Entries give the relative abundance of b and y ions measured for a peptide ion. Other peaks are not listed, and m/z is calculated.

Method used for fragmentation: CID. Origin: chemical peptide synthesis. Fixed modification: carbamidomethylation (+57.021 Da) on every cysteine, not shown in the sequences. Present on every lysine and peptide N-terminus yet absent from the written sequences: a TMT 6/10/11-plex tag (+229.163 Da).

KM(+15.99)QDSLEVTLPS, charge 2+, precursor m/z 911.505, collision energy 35
589.336=24 b6++, 653.857=193 b7++, 703.392=349 b8++, 753.916=602 b9++, 810.458=999 b10++, 858.984=84 b11++, 977.549=60 b4, 1177.665=12 b6, 1306.708=24 b7, 1405.776=36 b8,
1506.824=12 b9, 1619.908=36 b10

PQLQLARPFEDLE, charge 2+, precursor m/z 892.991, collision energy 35
455.282=40 b2, 518.827=40 b7++, 568.366=30 b3, 640.887=20 b9++, 696.424=70 b4, 705.409=120 b10++, 749.335=40 y6, 762.922=999 b11++, 809.508=50 b5, 819.464=120 b12++,
880.545=40 b6, 905.436=20 y7, 976.473=30 y8, 1036.646=60 b7, 1089.557=40 y9, 1217.616=30 y10, 1330.700=20 y11

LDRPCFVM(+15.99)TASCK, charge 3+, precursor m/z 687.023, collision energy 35
458.281=333 b2, 536.306=333 y2, 559.305=333 b7++, 623.338=999 y3, 632.823=333 b8++, 694.376=333 y4, 795.423=666 y5, 801.394=666 y11++

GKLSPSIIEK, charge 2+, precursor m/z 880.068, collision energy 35
287.192=10 b1, 376.276=789 y1, 409.763=10 y5++, 471.313=40 b5++, 501.805=10 y7++, 505.318=619 y2, 514.829=130 b6++, 571.371=130 b7++, 618.402=480 y3, 627.913=250 b8++,
644.450=559 b2, 692.434=509 b9++, 731.486=110 y4, 736.976=260 y9++, 757.534=549 b3, 818.518=180 y5, 844.566=799 b4, 915.571=929 y6, 1002.603=649 y7, 1028.651=110 b6,
1115.687=340 y8, 1141.734=519 b7, 1254.819=639 b8, 1383.861=999 b9, 1472.945=50 y9

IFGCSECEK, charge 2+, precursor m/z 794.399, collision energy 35
343.254=430 b1, 376.276=320 y1, 490.323=280 b2, 505.318=110 y2, 547.344=130 b3, 623.276=50 y8++, 665.349=400 y3, 707.375=190 b4, 881.424=260 y5, 923.449=260 b6,
1041.454=160 y6, 1083.480=80 b7, 1098.476=579 y7, 1212.523=310 b8, 1245.544=999 y8

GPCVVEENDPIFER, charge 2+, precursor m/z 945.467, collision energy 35
451.230=10 y3, 544.275=30 b3, 643.344=80 b4, 661.367=999 y5, 742.412=60 b5, 871.455=70 b6, 890.437=120 y7, 1000.497=50 b7, 1019.479=40 y8, 1114.540=20 b8,
1148.522=30 y9, 1229.567=799 b9, 1247.590=40 y10, 1346.659=10 y11, 1439.704=10 b11, 1603.742=10 y13, 1715.815=20 b13

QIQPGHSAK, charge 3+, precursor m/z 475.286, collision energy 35
336.206=260 y4++, 358.229=140 b1, 364.716=20 y5++, 376.276=210 y1, 413.243=420 y6++, 445.756=480 b6++, 447.313=999 y2, 471.313=10 b2, 489.272=290 b7++, 524.790=70 b8++,
533.814=80 y8++, 534.345=879 y3, 599.371=609 b3, 671.404=80 y4, 728.425=30 y5, 753.446=370 b5, 825.478=60 y6

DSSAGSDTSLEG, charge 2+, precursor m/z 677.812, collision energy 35
205.082=111 y2, 318.166=111 y3, 405.198=111 y4, 432.229=111 b2, 506.246=111 y5, 519.261=500 b3, 590.298=388 b4, 621.273=277 y6, 647.320=999 b5, 708.305=55 y7,
734.352=277 b6, 765.326=166 y8, 836.363=166 y9, 849.379=222 b7, 950.426=500 b8, 1037.458=388 b9, 1150.542=943 b10

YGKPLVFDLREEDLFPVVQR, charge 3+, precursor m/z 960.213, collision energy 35
558.863=27 b6++, 598.367=68 y5, 689.910=137 b8++, 694.370=27 y11++, 745.436=68 y6, 746.452=164 b9++, 750.912=999 y12++, 807.513=96 b3, 808.426=55 y13++, 824.503=123 b10++,
858.520=534 y7, 881.960=55 y14++, 889.024=68 b11++, 904.566=561 b4, 931.494=424 y15++, 953.546=27 b12++, 973.547=96 y8, 988.036=27 y16++, 1011.059=561 b13++, 1017.650=27 b5,
1036.562=82 y17++, 1067.601=55 b14++, 1102.589=41 y9, 1116.718=55 b6, 1141.135=82 b15++, 1189.662=27 b16++, 1215.191=41 y18++, 1231.632=55 y10, 1239.196=68 b17++, 1243.702=96 y19++,
1263.786=41 b7, 1288.730=68 b18++, 1352.759=205 b19++, 1378.813=753 b8, 1500.817=27 y12, 1762.912=41 y14

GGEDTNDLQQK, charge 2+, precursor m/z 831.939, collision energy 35
287.192=20 b1, 344.213=20 b2, 376.276=140 y1, 473.256=140 b3, 487.777=50 y6++, 504.334=170 y2, 588.283=819 b4, 632.393=140 y3, 689.330=60 b5, 745.477=899 y4,
803.373=70 b6, 860.504=60 y5, 918.400=999 b7, 974.547=90 y6, 1031.484=150 b8, 1075.594=779 y7, 1159.543=210 b9, 1190.621=140 y8, 1287.601=170 b10, 1319.664=10 y9,
1376.686=50 y10

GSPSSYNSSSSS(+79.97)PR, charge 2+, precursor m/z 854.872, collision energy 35
272.172=999 y2, 287.192=60 b1, 374.224=190 b2, 394.153=40 y7++, 439.170=50 y3, 451.174=30 y8++, 471.276=100 b3, 526.202=150 y4, 532.706=50 y9++, 558.308=120 b4,
576.222=80 y10++, 613.234=100 y5, 619.738=80 y11++, 645.341=120 b5, 668.264=60 y12++, 700.266=100 y6, 787.298=979 y7, 808.404=529 b6, 901.341=90 y8, 922.447=220 b7,
1009.479=150 b8, 1064.404=100 y9, 1096.511=210 b9, 1151.437=60 y10, 1183.543=250 b10, 1238.469=140 y11, 1270.575=90 b11, 1335.521=160 y12, 1422.553=50 y13, 1437.573=120 b12,
1534.626=140 b13

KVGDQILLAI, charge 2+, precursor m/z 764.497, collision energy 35
493.805=80 b5++, 550.347=180 b6++, 587.428=10 b1, 606.889=509 b7++, 663.431=999 b8++, 670.450=10 y6, 698.950=889 b9++, 858.545=80 b4, 986.604=10 b5, 1099.688=30 b6,
1212.772=20 b7

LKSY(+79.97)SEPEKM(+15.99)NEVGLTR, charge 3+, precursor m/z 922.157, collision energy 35
343.254=50 b1, 389.251=40 y3, 394.276=20 b3++, 446.272=80 y4, 545.341=230 y5, 559.307=10 b5++, 623.828=90 b6++, 646.863=280 y9++, 672.354=30 b7++, 674.383=50 y6,
700.512=170 b2, 711.385=50 y10++, 736.876=50 b8++, 759.911=999 y11++, 787.544=60 b3, 788.426=90 y7, 824.432=150 y12++, 915.505=10 b9++, 935.461=60 y8, 989.022=80 b10++,
1030.574=70 b4, 1032.979=40 y15++, 1046.044=40 b11++, 1110.565=270 b12++, 1117.606=80 b5, 1160.099=210 b13++, 1188.610=90 b14++, 1211.608=110 y16++, 1245.152=110 b15++, 1246.648=789 b6,
1292.719=30 y9, 1295.676=120 b16++, 1472.744=130 b8, 1518.815=20 y11